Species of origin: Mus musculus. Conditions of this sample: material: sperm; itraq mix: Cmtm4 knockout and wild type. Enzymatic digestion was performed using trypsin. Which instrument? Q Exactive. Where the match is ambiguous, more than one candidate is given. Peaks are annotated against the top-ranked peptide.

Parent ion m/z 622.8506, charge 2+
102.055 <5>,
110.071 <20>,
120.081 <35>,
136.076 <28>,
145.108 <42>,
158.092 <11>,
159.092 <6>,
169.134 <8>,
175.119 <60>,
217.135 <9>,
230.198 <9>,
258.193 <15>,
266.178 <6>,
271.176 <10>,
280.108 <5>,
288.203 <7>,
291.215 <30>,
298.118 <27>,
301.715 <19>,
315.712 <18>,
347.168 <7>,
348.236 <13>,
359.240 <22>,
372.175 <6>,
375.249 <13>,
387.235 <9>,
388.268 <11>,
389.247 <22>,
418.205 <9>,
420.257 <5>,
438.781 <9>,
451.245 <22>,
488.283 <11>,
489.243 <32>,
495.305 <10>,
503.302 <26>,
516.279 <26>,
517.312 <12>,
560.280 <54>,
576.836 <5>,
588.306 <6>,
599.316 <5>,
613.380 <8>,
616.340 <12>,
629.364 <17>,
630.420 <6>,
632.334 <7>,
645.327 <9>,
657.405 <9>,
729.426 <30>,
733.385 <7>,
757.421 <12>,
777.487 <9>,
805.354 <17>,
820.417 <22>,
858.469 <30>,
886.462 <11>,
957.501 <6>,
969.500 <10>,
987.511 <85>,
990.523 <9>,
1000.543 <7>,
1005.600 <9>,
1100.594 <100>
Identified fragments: 102.055: Imm-E, 145.108: intact tag, 158.092: y_1-NH3, 175.119: y_1, 230.198: a_1, 258.193: b_1, 271.176: y_2-NH3, 288.203: y_2, 359.240: y_3, 372.175: internal EEL, 387.235: b_2, 488.283: y_4, 516.279: b_3, 599.316: y_5-NH3, 616.340: y_5, 629.364: b_4, 729.426: y_6, 757.421: b_5, 858.469: y_7, 886.462: b_6, 957.501: b_7, 969.500: y_8-H2O, 987.511: y_8
Plausible peptides:
* (itraq4)-IEELQEALR (confident)
Modifications: an iTRAQ 4-plex tag on the N-terminus
Chemical formula: C51[13C]3H93N14[15N]O18
Precursor mass error: -2.2 ppm
Explained intensity: 40%
Bond coverage: 8 of 8
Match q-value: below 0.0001
Observed mass: 1243.687 Da
Order not shown by the fragments: none